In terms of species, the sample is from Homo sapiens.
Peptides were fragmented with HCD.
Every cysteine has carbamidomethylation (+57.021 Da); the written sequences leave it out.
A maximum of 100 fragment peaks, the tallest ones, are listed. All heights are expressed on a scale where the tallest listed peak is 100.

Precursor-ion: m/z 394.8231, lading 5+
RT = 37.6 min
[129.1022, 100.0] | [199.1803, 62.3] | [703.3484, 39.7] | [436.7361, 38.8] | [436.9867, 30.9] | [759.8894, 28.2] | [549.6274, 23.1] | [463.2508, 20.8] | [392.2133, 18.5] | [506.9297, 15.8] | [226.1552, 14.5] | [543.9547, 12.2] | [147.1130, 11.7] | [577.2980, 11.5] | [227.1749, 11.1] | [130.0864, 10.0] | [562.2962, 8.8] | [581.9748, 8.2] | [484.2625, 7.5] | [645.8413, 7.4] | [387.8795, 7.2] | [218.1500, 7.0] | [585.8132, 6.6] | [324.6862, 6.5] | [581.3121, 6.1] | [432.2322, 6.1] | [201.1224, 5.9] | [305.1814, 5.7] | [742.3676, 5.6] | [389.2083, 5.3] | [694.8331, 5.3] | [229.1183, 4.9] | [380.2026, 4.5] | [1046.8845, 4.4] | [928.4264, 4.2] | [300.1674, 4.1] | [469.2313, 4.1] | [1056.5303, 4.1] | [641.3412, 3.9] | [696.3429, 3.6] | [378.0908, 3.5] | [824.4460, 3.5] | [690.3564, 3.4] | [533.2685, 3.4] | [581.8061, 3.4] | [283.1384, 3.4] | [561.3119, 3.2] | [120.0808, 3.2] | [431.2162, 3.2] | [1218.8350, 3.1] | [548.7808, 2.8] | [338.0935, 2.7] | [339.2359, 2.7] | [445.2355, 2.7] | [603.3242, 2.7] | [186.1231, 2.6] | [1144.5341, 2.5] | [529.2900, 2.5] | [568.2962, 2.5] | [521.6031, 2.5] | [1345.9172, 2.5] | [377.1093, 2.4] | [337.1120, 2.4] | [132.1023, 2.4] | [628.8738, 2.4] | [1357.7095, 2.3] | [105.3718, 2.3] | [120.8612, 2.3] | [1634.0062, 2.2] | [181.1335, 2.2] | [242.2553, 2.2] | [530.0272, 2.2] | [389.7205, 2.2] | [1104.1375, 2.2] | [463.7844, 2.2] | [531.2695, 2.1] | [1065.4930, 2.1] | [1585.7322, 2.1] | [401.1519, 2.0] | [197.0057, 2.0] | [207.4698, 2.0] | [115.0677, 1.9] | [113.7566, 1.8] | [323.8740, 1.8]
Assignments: y1 +K (147.1130) | y2 +A (218.1500) | y3 +S (305.1814) | y4 +S (392.2133) | y5 +A (463.2508) | y7 2+ +GK (324.6862) | y8 2+ +E (389.2083) | y11 2+ +LRD (581.3121) | y11 3+ (387.8795) | y12 2+ +E (645.8413) | y13 2+ +D (703.3484) | y13 3+ (469.2313) | y14 2+ +L (759.8894) | y14 3+ (506.9297) | y15 3+ +K (549.6274) | y16 3+ +P (581.9748) | b2 +LL (227.1749) | y1-H2O (129.1022) | y1-NH3 (130.0864) | y2-NH3 (201.1224) | y5-H2O (445.2355) | y8-H2O 2+ (380.2026) | y13-NH3 2+ (694.8331) | a2 (199.1803) | int GK (186.1231) | int PK (226.1552) | int LD (229.1183) | int LPK (339.2359)
Candidate peptides: {"LLPKLDELRDEGKASSAK": "very high"}
Modifications: none; Monoisotopic mass: 1969.0844 Da; From protein: Albumin (ALB, P02768); Measured neutral mass: 1969.079 Da